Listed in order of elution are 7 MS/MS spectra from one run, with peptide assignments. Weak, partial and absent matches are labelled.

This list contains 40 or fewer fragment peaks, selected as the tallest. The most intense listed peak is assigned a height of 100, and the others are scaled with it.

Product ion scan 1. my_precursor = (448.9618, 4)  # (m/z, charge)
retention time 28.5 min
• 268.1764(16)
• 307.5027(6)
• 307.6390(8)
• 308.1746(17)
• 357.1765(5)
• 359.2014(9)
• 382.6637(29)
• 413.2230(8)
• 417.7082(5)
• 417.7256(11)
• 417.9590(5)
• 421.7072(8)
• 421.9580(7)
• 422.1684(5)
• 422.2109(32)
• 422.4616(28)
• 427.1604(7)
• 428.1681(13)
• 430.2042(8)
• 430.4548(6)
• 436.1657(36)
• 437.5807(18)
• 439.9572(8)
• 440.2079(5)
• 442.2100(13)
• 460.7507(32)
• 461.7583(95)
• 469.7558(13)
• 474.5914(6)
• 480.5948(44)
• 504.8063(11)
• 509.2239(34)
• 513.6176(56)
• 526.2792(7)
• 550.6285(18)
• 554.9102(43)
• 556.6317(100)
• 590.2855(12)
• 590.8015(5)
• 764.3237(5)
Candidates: not identified

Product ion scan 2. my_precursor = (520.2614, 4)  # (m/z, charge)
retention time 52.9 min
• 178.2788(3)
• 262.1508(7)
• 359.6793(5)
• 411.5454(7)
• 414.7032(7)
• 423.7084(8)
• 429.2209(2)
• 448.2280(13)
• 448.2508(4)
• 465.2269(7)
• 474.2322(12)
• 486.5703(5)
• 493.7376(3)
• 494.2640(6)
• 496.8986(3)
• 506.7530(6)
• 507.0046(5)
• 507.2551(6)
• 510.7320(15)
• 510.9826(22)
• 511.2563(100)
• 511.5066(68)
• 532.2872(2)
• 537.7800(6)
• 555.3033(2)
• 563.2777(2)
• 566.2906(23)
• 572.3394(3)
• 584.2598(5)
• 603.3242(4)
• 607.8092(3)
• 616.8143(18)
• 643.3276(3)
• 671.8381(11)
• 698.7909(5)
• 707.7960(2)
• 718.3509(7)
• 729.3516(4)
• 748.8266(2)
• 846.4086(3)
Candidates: {"IRFDAN[Deamidated]GATGSGSRDPTQVK": "probable"}
Matched intensity: 34%
Fragment annotation: 359.6793 b6^2+; 411.5454 y12^3+; 414.7032 b8-H2O^2+; 423.7084 b8^2+; 465.2269 b9-H2O^2+; 474.2322 b9^2+; 493.7376 b10-H2O^2+; 494.2640 y9^2+; 532.2872 b4; 537.7800 y10^2+; 566.2906 y11^2+; 572.3394 y5; 603.3242 b5; 607.8092 y12-H2O^2+; 616.8143 y12^2+; 643.3276 y13-H2O^2+; 671.8381 y14-H2O^2+; 718.3509 b6; 729.3516 y15-H2O^2+; 846.4086 b8

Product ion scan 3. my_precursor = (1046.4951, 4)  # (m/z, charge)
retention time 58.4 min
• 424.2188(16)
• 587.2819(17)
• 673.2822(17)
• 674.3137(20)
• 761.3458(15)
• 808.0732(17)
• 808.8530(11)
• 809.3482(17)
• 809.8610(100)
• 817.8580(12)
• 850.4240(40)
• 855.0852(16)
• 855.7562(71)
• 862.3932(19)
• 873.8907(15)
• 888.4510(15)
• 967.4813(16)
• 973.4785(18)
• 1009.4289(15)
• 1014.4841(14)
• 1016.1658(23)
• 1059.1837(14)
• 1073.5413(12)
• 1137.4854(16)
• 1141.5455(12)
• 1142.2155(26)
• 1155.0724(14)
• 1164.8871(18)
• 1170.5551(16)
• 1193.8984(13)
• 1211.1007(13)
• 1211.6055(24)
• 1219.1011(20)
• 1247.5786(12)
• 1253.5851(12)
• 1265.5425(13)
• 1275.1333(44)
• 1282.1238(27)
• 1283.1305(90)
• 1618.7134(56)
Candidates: {"RPTEQQQPQPHHIPTSAP[Oxidation]VYQQPQQQQM[Oxidation]TSSYGGYK": "unlikely"}
Fragment annotation: 424.2188 y4; 587.2819 y5; 674.3137 y6; 761.3458 y7; 809.8610 y14^2+; 855.7562 b22^3+; 862.3932 y8; 873.8907 y15^2+; 888.4510 b15^2+; 967.4813 b17^2+; 973.4785 b25^3+; 1009.4289 y9; 1016.1658 b26^3+; 1073.5413 b19^2+; 1137.4854 y10; 1141.5455 b29^3+; 1155.0724 b20^2+; 1170.5551 b30^3+; 1219.1011 b21^2+; 1265.5425 y11; 1283.1305 b22^2+; 1618.7134 y14

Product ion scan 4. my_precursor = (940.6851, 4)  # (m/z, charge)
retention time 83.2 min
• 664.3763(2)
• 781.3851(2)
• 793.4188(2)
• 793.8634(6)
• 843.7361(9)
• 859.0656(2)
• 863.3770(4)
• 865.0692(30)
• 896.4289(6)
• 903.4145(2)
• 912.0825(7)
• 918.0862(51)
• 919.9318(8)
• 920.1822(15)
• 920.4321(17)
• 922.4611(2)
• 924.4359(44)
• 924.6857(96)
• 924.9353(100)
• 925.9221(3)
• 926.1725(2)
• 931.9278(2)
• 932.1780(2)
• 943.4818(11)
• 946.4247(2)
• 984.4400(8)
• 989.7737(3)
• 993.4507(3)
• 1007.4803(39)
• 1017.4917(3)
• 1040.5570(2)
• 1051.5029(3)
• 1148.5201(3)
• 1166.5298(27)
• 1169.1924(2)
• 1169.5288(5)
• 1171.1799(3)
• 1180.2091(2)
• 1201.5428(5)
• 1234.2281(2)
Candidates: {"RPLAPEEEEDAGC[Carbamidomethyl]RDLESLSPREDPEM[Oxidation]STALSR with an M+1 precursor": "probable"}
Matched intensity: 84%
Fragment annotation: 664.3763 b6; 781.3851 y7; 793.4188 b7; 863.3770 b15^2+; 865.0692 y23^3+; 896.4289 y16^2+; 903.4145 y24^3+; 918.0862 b24^3+; 922.4611 b8; 924.4359 prec-CH4SO^4+; 924.6857 prec-CH4SO^4+ isotope; 924.9353 prec-CH4SO^4+ 2nd isotope; 943.4818 y9-CH4SO; 946.4247 y25^3+; 984.4400 b17^2+; 993.4507 b26^3+; 1007.4803 y9; 1017.4917 y18^2+; 1051.5029 b9; 1148.5201 b10-H2O; 1166.5298 b10; 1169.1924 y31^3+; 1169.5288 y31^3+ isotope; 1201.5428 y32^3+

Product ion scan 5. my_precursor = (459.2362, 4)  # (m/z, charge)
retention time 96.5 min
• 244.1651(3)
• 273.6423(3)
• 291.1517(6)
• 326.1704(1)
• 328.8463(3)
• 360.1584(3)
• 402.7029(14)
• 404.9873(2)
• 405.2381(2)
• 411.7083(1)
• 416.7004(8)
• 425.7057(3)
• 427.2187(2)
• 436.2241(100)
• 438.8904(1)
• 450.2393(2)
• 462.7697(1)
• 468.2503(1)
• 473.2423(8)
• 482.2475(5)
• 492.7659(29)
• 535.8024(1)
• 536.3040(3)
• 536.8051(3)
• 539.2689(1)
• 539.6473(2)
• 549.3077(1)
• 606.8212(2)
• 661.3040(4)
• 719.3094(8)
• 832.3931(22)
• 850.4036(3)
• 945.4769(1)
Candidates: {"EQHVQDIIPIN[Deamidated]SHFR": "probable"}
Matched intensity: 85%
Fragment annotation: 273.6423 y4^2+; 291.1517 y7^3+; 326.1704 internal-PIN[Deamidated]; 328.8463 y8^3+; 360.1584 b6-H2O^2+; 416.7004 b7-H2O^2+; 425.7057 b7^2+; 427.2187 y7-H2O^2+; 436.2241 y7^2+; 473.2423 b8-H2O^2+; 482.2475 b8^2+; 492.7659 y8^2+; 549.3077 y9^2+; 606.8212 y10^2+; 661.3040 y5; 719.3094 b6-H2O; 832.3931 b7-H2O; 850.4036 b7; 945.4769 b8-H2O

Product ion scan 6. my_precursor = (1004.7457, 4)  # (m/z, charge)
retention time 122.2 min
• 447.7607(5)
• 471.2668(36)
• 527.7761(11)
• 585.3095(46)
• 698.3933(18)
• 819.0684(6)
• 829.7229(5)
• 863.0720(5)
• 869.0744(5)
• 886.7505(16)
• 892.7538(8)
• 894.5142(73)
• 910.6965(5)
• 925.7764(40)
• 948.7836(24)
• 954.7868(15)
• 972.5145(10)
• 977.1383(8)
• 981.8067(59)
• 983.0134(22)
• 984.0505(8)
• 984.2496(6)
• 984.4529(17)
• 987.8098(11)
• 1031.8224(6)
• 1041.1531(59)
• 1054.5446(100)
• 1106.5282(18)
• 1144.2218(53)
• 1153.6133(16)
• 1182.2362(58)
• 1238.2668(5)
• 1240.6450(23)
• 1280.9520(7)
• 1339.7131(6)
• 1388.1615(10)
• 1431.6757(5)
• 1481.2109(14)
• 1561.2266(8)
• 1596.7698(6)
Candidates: {"SSHNPM[Oxidation]EHPIRPC[Carbamidomethyl]SSILDVGSSVTAVSVC[Carbamidomethyl]PVLNPAQR with an M+1 precursor": "possible", "SSHNPMEH[Oxidation]PIRPC[Carbamidomethyl]SSILDVGSSVTAVSVC[Carbamidomethyl]PVLNPAQR with an M+1 precursor": "unlikely", "SSH[Oxidation]NPMEHPIRPC[Carbamidomethyl]SSILDVGSSVTAVSVC[Carbamidomethyl]PVLNPAQR with an M+1 precursor": "unlikely", "SSHNP[Oxidation]MEHPIRPC[Carbamidomethyl]SSILDVGSSVTAVSVC[Carbamidomethyl]PVLNPAQR with an M+1 precursor": "unlikely"}
Fragment annotation, assuming the first: 447.7607 y8^2+; 471.2668 y4; 527.7761 y9^2+; 585.3095 y5; 698.3933 y6; 869.0744 b24^3+; 892.7538 b25^3+; 894.5142 y8; 925.7764 b26^3+; 954.7868 b27^3+; 987.8098 b28^3+; 1041.1531 b29^3+; 1054.5446 y9; 1106.5282 b31^3+; 1144.2218 b32^3+; 1153.6133 y10; 1182.2362 b33^3+; 1238.2668 b35^3+; 1240.6450 y11; 1280.9520 b36^3+; 1339.7131 y12; 1388.1615 b26^2+; 1431.6757 b27^2+; 1481.2109 b28^2+; 1561.2266 b29^2+

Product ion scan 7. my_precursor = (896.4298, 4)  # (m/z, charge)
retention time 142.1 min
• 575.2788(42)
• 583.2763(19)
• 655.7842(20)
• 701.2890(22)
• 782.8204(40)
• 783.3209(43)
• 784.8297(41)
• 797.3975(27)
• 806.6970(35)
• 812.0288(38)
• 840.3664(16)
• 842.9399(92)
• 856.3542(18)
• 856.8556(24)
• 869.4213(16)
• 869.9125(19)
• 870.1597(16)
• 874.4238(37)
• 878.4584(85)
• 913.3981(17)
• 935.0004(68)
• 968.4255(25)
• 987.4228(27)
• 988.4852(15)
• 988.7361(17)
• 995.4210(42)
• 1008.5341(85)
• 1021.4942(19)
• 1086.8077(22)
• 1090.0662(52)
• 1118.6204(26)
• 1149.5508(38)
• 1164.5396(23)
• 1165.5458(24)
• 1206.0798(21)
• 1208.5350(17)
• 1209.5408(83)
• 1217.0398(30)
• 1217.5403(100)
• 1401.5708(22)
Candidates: {"QMPDN[Deamidated]RVQC[Carbamidomethyl]C[Carbamidomethyl]LYFIAPSGHGLKPLDIEFM[Oxidation]K with an M+1 precursor": "unlikely", "Q[Deamidated]MPDNRVQC[Carbamidomethyl]C[Carbamidomethyl]LYFIAPSGHGLKPLDIEFM[Oxidation]K with an M+1 precursor": "unlikely", "QMPDNRVQ[Deamidated]C[Carbamidomethyl]C[Carbamidomethyl]LYFIAPSGHGLKPLDIEFM[Oxidation]K with an M+1 precursor": "unlikely"}
Fragment annotation, assuming the first: 842.9399 y15^2+; 878.4584 y16^2+; 935.0004 y17^2+; 1008.5341 y18^2+; 1090.0662 y19^2+

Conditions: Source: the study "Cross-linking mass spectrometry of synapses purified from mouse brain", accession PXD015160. Sample origin: Mus musculus. Recorded for this sample: material: hippocampal synaptosomes; treatment: DSSO cross-linking. The protein sample was treated with trypsin for digestion. Precursors were fragmented using CID; instrument: LTQ Orbitrap.